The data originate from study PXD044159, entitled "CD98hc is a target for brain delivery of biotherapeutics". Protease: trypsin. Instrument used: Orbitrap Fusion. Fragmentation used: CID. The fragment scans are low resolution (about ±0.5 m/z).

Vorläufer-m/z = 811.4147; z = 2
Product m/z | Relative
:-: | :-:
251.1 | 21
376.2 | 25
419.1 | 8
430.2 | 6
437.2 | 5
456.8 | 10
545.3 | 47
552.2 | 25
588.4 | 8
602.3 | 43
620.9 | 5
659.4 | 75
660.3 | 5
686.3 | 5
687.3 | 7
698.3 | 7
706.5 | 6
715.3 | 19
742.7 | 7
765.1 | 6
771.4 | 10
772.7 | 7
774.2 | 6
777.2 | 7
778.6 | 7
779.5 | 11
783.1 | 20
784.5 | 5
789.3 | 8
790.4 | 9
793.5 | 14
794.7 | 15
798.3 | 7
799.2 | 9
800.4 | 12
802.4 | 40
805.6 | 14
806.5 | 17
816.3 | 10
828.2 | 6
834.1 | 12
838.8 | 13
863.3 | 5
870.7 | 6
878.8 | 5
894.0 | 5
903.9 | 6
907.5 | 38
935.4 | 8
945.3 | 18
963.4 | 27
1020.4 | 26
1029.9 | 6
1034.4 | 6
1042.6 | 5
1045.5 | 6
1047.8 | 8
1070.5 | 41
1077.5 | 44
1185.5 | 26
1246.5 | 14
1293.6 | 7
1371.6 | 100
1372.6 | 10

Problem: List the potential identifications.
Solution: {"HLWDYTFGPEK(+229.16)": 0.99}

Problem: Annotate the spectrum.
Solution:
* 251.1 = b2
* 376.2 = y1
* 419.1 = b3-H2O
* 437.2 = b3
* 552.2 = b4
* 602.3 = y3
* 659.4 = y4
* 660.3 = y4 isotope
* 686.3 = y9^2
* 687.3 = a5
* 698.3 = b5-NH3
* 715.3 = b5
* 798.3 = b6-H2O
* 802.4 = prec-H2O^2
* 806.5 = y5
* 816.3 = b6
* 907.5 = y6
* 945.3 = b7-H2O
* 963.4 = b7
* 1020.4 = b8
* 1070.5 = y7
* 1185.5 = y8
* 1246.5 = b10
* 1371.6 = y9
* 1372.6 = y9 isotope